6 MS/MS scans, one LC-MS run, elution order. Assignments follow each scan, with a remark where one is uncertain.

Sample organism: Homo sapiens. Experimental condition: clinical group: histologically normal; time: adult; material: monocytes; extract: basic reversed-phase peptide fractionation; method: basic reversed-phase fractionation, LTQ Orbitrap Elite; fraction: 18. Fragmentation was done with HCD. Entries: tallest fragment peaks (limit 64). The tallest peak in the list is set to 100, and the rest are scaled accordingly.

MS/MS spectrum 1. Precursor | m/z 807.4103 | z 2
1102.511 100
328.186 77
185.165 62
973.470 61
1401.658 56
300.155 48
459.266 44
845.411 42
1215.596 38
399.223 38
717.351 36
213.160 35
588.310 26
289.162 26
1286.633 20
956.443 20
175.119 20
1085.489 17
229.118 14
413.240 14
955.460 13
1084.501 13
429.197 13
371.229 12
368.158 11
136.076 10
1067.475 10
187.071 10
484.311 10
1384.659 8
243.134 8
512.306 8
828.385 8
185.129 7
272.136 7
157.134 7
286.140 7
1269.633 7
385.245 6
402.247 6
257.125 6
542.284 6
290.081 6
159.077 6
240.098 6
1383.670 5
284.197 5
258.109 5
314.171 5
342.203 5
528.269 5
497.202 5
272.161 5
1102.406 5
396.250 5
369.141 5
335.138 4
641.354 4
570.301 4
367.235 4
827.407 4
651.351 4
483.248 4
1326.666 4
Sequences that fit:
1. VLDALEQQEEGINR, very high, 99%
Theoretical neutral mass: 1612.8057 Da; Taxon: Homo sapiens; Order not fixed by the main ion series: V1-L2
Fragment ions: 157.134 -> internal-AL-CO; 159.077 -> internal-DA-CO; 175.119 -> y1; 185.129 -> internal-AL; 185.165 -> a2; 187.071 -> internal-DA; 213.160 -> b2; 229.118 -> internal-LD; 240.098 -> internal-EQ-H2O; 243.134 -> internal-LE; 257.125 -> internal-QQ; 258.109 -> internal-EQ; 272.136 -> y2-NH3; 289.162 -> y2; 300.155 -> internal-LDA; 314.171 -> internal-ALE; 328.186 -> b3; 371.229 -> a4; 399.223 -> b4; 402.247 -> y3; 413.240 -> internal-LDAL; 429.197 -> internal-DALE; 459.266 -> y4; 484.311 -> a5; 512.306 -> b5; 570.301 -> y5-H2O; 588.310 -> y5; 641.354 -> b6; 717.351 -> y6; 827.407 -> y7-H2O; 828.385 -> y7-NH3; 845.411 -> y7; 955.460 -> y8-H2O; 956.443 -> y8-NH3; 973.470 -> y8; 1084.501 -> y9-H2O; 1085.489 -> y9-NH3; 1102.511 -> y9; 1215.596 -> y10; 1286.633 -> y11; 1401.658 -> y12

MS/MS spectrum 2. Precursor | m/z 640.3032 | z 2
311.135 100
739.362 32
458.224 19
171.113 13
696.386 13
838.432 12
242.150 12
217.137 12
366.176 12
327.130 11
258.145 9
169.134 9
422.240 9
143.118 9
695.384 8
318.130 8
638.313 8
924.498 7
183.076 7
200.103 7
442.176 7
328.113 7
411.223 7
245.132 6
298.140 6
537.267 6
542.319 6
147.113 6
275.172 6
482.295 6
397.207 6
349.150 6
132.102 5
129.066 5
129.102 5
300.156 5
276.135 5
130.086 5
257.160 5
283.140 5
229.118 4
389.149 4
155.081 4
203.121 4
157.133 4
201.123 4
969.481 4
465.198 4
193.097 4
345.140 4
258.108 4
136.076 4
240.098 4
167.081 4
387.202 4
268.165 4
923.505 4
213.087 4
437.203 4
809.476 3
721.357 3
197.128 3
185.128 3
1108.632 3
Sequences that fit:
1. [Gln->pyro-Glu]-QAQMVTTDFQK, very high, 99%
Theoretical neutral mass: 1278.5914 Da; Taxon: Homo sapiens; Order not fixed by the main ion series: Q1-A2
Fragment ions: 129.102 -> y1-H2O; 130.086 -> y1-NH3; 147.113 -> y1; 155.081 -> a2; 183.076 -> b2; 200.103 -> internal-AQ; 201.123 -> internal-VT; 257.160 -> y2-H2O; 258.145 -> y2-NH3; 275.172 -> y2; 276.135 -> internal-FQ; 283.140 -> a3; 311.135 -> b3; 318.130 -> internal-TTD; 422.240 -> y3; 442.176 -> b4; 465.198 -> internal-TTDF; 537.267 -> y4; 638.313 -> y5; 721.357 -> y6-H2O; 739.362 -> y6; 838.432 -> y7

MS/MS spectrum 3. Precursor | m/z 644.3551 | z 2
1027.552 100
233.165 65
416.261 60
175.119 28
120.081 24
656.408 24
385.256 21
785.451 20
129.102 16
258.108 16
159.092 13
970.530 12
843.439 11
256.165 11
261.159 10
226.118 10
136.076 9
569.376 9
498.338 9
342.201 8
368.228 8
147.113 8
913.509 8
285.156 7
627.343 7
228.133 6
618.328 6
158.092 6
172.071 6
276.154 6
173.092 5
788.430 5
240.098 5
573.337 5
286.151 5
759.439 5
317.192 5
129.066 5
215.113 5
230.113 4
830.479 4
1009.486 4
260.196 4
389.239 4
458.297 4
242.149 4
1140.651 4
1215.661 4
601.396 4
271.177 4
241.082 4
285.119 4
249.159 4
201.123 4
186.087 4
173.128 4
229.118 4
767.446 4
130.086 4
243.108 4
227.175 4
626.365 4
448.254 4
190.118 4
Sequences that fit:
1. FIGGQESALPLR, very high, 99%
Theoretical neutral mass: 1286.6983 Da; Taxon: Homo sapiens; Order not fixed by the main ion series: F1-I2, P10-L11
Fragment ions: 120.081 -> F immonium; 158.092 -> y1-NH3; 175.119 -> y1; 186.087 -> internal-GQ; 228.133 -> internal-IGG; 230.113 -> internal-QE-CO; 233.165 -> a2; 240.098 -> internal-QE-H2O; 243.108 -> internal-GGQ; 258.108 -> internal-QE; 261.159 -> b2; 271.177 -> y2-NH3; 368.228 -> y3-NH3; 385.256 -> y3; 448.254 -> y8-H2O^2; 498.338 -> y4; 569.376 -> y5; 656.408 -> y6; 767.446 -> y7-H2O; 785.451 -> y7; 913.509 -> y8; 970.530 -> y9; 1027.552 -> y10

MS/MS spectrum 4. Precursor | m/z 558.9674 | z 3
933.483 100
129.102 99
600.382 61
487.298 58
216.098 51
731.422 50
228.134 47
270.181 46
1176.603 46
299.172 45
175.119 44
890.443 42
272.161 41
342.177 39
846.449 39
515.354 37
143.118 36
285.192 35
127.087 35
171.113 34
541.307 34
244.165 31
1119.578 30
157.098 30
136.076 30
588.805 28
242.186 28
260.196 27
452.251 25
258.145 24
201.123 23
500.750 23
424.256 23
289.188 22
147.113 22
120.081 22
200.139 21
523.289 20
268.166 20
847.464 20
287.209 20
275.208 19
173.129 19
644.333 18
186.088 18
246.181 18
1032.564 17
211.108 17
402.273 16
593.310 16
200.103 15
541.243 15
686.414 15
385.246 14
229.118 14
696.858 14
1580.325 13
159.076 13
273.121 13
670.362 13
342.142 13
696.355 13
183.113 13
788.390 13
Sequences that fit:
1. LGLSQGSVSDMLSRPK, very high, 99%
Theoretical neutral mass: 1673.8771 Da; Order not fixed by the main ion series: L1-G2, S4-Q5, S7-V8, S13-R14
Fragment ions: 129.102 -> y1-H2O; 143.118 -> a2; 147.113 -> y1; 171.113 -> b2; 244.165 -> y2; 258.145 -> internal-GLS; 273.121 -> internal-SQG; 487.298 -> y4; 588.805 -> y11^2; 600.382 -> y5; 696.355 -> y13^2; 696.858 -> y13^2 iso1; 731.422 -> y6; 846.449 -> y7; 933.483 -> y8; 1119.578 -> y10; 1176.603 -> y11

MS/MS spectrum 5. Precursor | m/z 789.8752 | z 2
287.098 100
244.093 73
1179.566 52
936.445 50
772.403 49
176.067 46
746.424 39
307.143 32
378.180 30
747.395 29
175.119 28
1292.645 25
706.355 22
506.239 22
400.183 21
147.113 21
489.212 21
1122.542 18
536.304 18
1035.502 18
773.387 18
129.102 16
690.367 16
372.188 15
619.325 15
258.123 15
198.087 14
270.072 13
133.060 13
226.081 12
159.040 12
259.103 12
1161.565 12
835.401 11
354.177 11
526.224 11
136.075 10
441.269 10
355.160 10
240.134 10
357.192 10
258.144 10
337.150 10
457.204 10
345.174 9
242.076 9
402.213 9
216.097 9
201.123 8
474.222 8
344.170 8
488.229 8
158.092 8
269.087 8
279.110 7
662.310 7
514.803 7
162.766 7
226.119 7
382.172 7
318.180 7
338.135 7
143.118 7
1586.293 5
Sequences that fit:
1. [Carbamyl]-N[Deamidated]QIGSVTESLQAC[Carbamidomethyl]K, moderate, 70%
2. [Carbamyl]-N[Deamidated]QIGSVTESIQAC[Carbamidomethyl]K, very low, 25%
Leucine and isoleucine cannot be told apart here.
Fragment ions for the first candidate: 129.102 -> y1-H2O; 147.113 -> y1; 159.040 -> b1; 201.123 -> internal-VT; 240.134 -> internal-IGS-H2O; 258.144 -> internal-IGS; 259.103 -> a2; 269.087 -> b2-H2O; 270.072 -> b2-NH3; 287.098 -> b2; 307.143 -> y2; 372.188 -> a3; 378.180 -> y3; 382.172 -> b3-H2O; 400.183 -> b3; 457.204 -> b4; 488.229 -> y4-H2O; 489.212 -> y4-NH3; 506.239 -> y4; 526.224 -> b5-H2O; 619.325 -> y5; 706.355 -> y6; 835.401 -> y7; 936.445 -> y8; 1122.542 -> y10; 1161.565 -> y11-H2O; 1179.566 -> y11; 1292.645 -> y12

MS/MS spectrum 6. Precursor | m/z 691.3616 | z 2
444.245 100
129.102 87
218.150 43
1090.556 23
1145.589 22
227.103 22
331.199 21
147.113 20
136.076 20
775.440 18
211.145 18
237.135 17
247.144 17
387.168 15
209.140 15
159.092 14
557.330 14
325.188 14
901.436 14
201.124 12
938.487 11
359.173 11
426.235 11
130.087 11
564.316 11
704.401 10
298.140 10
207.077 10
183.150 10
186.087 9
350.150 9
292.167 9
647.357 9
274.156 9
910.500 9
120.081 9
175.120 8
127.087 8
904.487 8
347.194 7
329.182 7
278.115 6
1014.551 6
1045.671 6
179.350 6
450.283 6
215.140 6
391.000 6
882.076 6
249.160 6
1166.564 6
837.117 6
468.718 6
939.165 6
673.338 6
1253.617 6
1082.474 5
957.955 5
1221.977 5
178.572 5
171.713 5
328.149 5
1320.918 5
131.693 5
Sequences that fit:
1. KYWEAFLPEAK, very high, 99%
Theoretical neutral mass: 1380.7078 Da; Order not fixed by the main ion series: none
Fragment ions: 120.081 -> F immonium; 129.102 -> y1-H2O; 130.087 -> y1-NH3; 136.076 -> Y immonium; 147.113 -> y1; 159.092 -> W immonium; 183.150 -> internal-LP-CO; 201.124 -> y2-NH3; 211.145 -> internal-LP; 218.150 -> y2; 227.103 -> internal-PE; 274.156 -> b2-H2O; 292.167 -> b2; 298.140 -> internal-PEA; 329.182 -> y3-H2O; 347.194 -> y3; 350.150 -> internal-YW; 387.168 -> internal-WEA; 426.235 -> y4-H2O; 444.245 -> y4; 557.330 -> y5; 704.401 -> y6; 775.440 -> y7; 904.487 -> y8; 938.487 -> b7; 1090.556 -> y9; 1253.617 -> y10